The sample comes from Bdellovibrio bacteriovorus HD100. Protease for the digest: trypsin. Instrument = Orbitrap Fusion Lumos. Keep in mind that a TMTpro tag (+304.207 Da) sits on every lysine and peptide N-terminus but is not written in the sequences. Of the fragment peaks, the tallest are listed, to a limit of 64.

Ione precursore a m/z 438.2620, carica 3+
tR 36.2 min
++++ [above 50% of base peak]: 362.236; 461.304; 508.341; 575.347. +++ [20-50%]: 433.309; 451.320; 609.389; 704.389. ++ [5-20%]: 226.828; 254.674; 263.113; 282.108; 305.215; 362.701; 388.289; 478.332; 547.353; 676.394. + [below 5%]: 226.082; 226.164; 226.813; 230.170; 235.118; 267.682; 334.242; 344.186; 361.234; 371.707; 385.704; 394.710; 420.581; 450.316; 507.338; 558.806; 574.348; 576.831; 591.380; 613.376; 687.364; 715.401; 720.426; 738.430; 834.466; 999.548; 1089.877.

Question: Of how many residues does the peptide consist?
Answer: It has 7 residues.

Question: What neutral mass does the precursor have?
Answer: The neutral mass is 1311.764 Da, from (m/z − 1.00728) × 3.

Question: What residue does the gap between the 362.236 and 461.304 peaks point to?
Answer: The residue mass of valine (V) is 99.068, which matches the gap of 99.068.

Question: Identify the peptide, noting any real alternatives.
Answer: GVNETGK [98%]

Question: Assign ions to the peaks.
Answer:
* 226.164 = y1(2+)
* 254.674 = y2(2+)
* 305.215 = tag ion
* 334.242 = a1
* 362.236 = b1
* 433.309 = a2
* 451.320 = y1
* 461.304 = b2
* 508.341 = y2
* 547.353 = a3
* 575.347 = b3
* 591.380 = y3-18
* 609.389 = y3
* 676.394 = a4
* 687.364 = b4-17
* 704.389 = b4
* 720.426 = y4-18
* 738.430 = y4
* 834.466 = y5-18

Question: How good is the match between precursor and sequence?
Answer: The expected m/z is 438.2621, making the error -0.1 ppm.

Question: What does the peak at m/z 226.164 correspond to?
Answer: The ion y1(2+) accounts for m/z 226.164: the last residue (K), charge 2+.

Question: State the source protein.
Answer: succinate dehydrogenase (sdhA, Q6MRQ0), residues 348 to 354.

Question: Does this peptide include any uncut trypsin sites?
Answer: Missed cleavages: none.